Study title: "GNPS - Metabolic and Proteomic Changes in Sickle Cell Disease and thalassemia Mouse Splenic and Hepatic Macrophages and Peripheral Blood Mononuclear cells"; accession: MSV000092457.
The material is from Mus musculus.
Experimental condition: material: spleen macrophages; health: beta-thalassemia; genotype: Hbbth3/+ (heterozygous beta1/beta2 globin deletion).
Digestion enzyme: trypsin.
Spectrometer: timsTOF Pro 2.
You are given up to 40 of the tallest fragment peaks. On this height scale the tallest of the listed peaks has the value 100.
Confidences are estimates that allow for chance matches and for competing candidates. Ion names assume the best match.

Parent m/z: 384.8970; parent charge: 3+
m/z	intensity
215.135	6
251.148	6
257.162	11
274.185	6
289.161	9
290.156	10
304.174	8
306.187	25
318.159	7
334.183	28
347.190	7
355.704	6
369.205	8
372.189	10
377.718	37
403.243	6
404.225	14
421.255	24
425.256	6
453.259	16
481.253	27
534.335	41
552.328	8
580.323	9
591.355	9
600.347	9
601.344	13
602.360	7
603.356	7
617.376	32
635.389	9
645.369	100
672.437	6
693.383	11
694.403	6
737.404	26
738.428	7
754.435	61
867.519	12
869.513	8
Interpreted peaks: y2 +VR 274.19; y3 +F 421.26; y4 +L 534.34; y5 +T(-h2o) 617.38; y6 +H 754.44; y6^2 377.72; y7 +L 867.52; b2 +LT 215.14; y2-NH3 257.16; y3-H2O 403.24; y3-NH3 404.23; y5-NH3 600.35; y6-NH3 737.40; y6-NH3^2 369.21; y7-H2O^2 425.26; b6-H2O 601.34; internal LH 251.15; internal LHT(-h2o) 334.18; internal HT(-h2o)LF 481.25
Potential peptides: {"LTALHT(-h2o)LFVR": 0.90}
PTMs: dehydration on T6
Chemical formula: C55H89N15O12
Matched intensity: 57%
Bonds covered: 7 of 9
Residues the ladder does not order: L1-T2, V9-R10